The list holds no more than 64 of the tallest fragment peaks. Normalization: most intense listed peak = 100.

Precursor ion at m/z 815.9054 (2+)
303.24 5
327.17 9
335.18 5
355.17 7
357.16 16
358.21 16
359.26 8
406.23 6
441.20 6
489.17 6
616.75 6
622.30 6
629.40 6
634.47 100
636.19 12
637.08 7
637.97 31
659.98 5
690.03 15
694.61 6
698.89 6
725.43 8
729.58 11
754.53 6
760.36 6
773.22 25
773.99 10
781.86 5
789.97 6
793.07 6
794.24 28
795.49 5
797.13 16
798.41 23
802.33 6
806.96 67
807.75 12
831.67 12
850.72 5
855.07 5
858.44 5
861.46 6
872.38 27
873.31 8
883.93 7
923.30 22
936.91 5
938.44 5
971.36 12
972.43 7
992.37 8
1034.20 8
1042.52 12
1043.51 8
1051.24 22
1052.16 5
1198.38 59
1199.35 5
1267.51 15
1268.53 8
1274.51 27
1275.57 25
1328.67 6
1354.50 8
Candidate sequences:
- SFEPQAVVHFGEQR [99%]
Mods: none | Calculated monoisotopic mass: 1629.7900 Da | Error: +3.9 ppm | Protein: NAD-dependent epimerase/dehydratase domain-containing protein (KP509_17G082800, A0A8T2SW21) | Protein positions: 179-192 | Species: Ceratopteris richardii
What each peak is:
y4 489.17
y11++ 634.47
y5 636.19
y12++ 698.89
y6 773.22
parent-H2O++ 806.96
b8 858.44
y7 872.38
y7 isotope 873.31
y8 971.36
y8 isotope 972.43
y9 1042.52
y9 isotope 1043.51
y11 1267.51
y11 isotope 1268.53
b12 1328.67

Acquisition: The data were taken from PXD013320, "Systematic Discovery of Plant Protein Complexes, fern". The sample under study is from Ceratopteris richardii. Sample conditions: run type: fraction series; material: frond extract; extract: native extract, size exclusion chromatography. Digestion protease: trypsin. Note that the instrument was Orbitrap Fusion. Expect fragment mass errors of up to 0.5 m/z.